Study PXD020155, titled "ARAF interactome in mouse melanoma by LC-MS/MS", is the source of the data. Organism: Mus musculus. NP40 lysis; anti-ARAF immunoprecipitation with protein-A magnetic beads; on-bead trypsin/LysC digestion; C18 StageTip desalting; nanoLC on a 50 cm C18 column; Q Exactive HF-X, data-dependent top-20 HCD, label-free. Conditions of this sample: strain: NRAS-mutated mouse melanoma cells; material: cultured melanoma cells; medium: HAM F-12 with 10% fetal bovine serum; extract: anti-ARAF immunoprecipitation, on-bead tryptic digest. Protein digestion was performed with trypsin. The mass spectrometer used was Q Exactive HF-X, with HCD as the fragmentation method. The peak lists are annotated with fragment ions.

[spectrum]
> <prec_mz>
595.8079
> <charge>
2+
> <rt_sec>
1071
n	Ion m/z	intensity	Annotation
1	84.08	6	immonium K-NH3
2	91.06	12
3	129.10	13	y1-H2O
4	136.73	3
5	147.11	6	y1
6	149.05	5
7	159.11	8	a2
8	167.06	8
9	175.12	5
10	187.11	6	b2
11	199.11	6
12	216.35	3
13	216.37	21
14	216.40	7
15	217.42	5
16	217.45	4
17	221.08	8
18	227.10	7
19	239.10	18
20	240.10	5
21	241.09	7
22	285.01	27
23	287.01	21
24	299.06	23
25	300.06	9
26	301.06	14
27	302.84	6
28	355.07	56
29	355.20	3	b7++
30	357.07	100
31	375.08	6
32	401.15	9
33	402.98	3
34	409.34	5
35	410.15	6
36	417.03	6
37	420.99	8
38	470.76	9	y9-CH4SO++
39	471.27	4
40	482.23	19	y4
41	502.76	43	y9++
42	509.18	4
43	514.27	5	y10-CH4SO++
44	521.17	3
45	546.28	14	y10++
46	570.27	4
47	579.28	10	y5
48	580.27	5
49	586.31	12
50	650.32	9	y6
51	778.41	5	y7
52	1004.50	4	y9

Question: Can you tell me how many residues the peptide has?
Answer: Residue count: 11.

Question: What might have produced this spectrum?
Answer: VSPEKAPM[+15.9949]TSK, confident, 99%